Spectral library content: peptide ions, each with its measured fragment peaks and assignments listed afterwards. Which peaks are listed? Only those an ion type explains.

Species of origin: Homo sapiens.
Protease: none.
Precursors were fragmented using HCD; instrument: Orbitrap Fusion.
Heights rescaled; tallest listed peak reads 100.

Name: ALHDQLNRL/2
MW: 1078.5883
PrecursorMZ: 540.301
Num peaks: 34
86.0963 29 immonium L/I
110.0712 100 immonium H
112.0869 3 immonium R-NH3
157.1336 19 a2
185.1286 3 b2
200.1396 5 LN-CO internal
228.1345 5 LN internal
244.0931 9 DQ internal
251.1505 5 LH internal
253.0934 22 HD internal
271.1768 4 y2-NH3
288.2034 3 y2
304.1772 10 b3-H2O
322.1877 14 b3
381.1523 3 HDQ internal
385.2194 4 y3-NH3
402.2466 10 y3
437.2149 6 b4
439.2356 4 y7-H2O++
439.7292 3 y7-NH3++
448.2414 88 y7++
466.2414 3 b8-NH3++
474.7547 7 b8++
504.7834 8 y8++
512.2950 2 QLNR internal
515.3305 10 y4
531.3002 5 precursor-H2O++
531.7881 6 precursor-NH3++
565.2735 3 b5
626.3632 6 y5-NH3
643.3889 36 y5
741.3914 3 y6-NH3
758.4154 72 y6
895.4740 22 y7
Probability: 99%

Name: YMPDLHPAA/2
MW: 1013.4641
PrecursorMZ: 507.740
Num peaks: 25
86.0963 13 immonium L/I
104.0527 3 immonium M
110.0711 31 immonium H
136.0756 28 immonium Y
141.1021 3 PA-CO internal
169.0971 6 PA internal
185.0920 2 PD-CO internal
213.0870 9 PD internal
223.1554 4 LH-CO internal
235.1190 3 HP internal
251.1503 5 LH internal
258.1448 14 y3
267.1162 61 a2
295.1112 33 b2
326.1711 5 PDL internal
360.6874 39 y7++
366.1770 4 DLH internal
377.1931 4 y4-H2O
395.2032 2 y4
426.2079 2 y8++
463.2298 27 PDLH internal
560.2828 2 PDLHP internal
623.3143 3 y6
631.3185 2 PDLHPA internal
720.3666 100 y7
Probability: 99%

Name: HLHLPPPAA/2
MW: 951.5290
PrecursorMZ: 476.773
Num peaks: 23
86.0962 88 immonium L/I
110.0711 100 immonium H
141.1021 11 PA-CO internal
169.0970 14 PA internal
195.1131 10 PP internal
223.1555 16 a2
233.1399 14 b2-H2O
251.1505 38 b2
258.1451 57 y3
266.1496 8 PPA internal
299.6771 71 b5++
348.2038 66 b6++
355.1983 42 y4
363.2032 10 PPPA internal
370.1993 47 b3-H2O
388.2099 24 b3
396.7310 16 b7++
432.2494 43 b8++
452.2517 52 y5
473.2993 10 a4
501.2946 90 b4
598.3476 16 b5
695.4016 13 b6
Probability: 99%

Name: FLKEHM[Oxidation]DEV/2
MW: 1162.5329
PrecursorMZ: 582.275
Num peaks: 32
84.0804 13 immonium K-NH3
86.0961 21 immonium L/I
102.0547 5 immonium E
110.0709 15 immonium H
118.0860 7 y1
120.0804 100 immonium F
229.1182 9 y2-H2O
233.1647 57 a2
245.0766 5 DE internal
249.0984 6 EH-H2O internal
261.1594 12 b2
263.0698 7 M[Oxidation]D internal
267.1085 10 EH internal
377.1927 6 KEH-H2O internal
395.2044 6 KEH internal
450.2045 5 b7-H2O++
452.1959 6 y7++
459.2133 19 b7++
476.7408 5 y8-CH4SO++
508.7404 5 y8++
509.1926 5 y4
523.7342 30 b8++
529.1719 5 EHM[Oxidation]D internal
550.2764 18 precursor-CH4SO++
627.3633 5 a5
646.2518 7 y5
655.3580 7 b5
775.2933 11 y6
839.3904 27 y7-CH4SO
903.3888 33 y7
952.4776 7 y8-CH4SO
1016.4681 5 y8
Probability: 99%